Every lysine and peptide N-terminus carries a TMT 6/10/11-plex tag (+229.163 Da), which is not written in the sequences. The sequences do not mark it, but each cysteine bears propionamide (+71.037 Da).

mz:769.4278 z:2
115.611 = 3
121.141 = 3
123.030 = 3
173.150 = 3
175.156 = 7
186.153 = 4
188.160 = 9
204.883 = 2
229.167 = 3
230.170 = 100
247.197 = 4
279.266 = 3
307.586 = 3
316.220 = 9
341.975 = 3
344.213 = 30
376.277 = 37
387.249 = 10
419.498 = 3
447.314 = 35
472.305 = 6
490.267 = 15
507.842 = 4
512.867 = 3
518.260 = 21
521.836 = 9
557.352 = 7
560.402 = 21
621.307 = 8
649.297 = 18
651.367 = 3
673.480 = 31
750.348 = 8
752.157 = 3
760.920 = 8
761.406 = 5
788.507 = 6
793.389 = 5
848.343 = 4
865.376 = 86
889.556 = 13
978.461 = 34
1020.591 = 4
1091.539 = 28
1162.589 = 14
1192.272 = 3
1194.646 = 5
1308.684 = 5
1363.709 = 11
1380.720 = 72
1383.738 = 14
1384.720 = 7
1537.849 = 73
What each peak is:
230.170	intact tag
865.376	b(5)
1537.849	p
376.277	y(1)
447.314	y(2)
978.461	b(6)
673.480	y(4)
344.213	b(1)
1091.539	b(7)
560.402	y(3)
518.260	b(2)
649.297	b(3)
490.267	a(2)
1162.589	b(8)
889.556	y(6)
316.220	a(1)
750.348	b(4)
760.920	p-NH3++
621.307	a(3)
788.507	y(5)
1194.646	y(8)
1020.591	y(7)
848.343	b(5)-NH3
Match: NCMTDLLAK
Match probability: 0.99
Mass error: +0.1 ppm
Intensity explained: 74%
Bond coverage: 8 of 8
Protein match: Receptor expression-enhancing protein 5 (Reep5, Q60870)
Position in protein: 13-21
Observed mass: 1536.841 Da

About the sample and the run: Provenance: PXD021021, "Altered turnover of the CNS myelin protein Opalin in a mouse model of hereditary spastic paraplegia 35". The sample was taken from Mus musculus. Conditions of this sample: material: brain myelin; mixed conditions: wild type and FA2H knockout at 6, 13 and 17 months. The protein sample was treated with trypsin for digestion. Source instrument: LTQ Orbitrap Velos. The software merged each recognised isotope cluster into one peak at charge 1.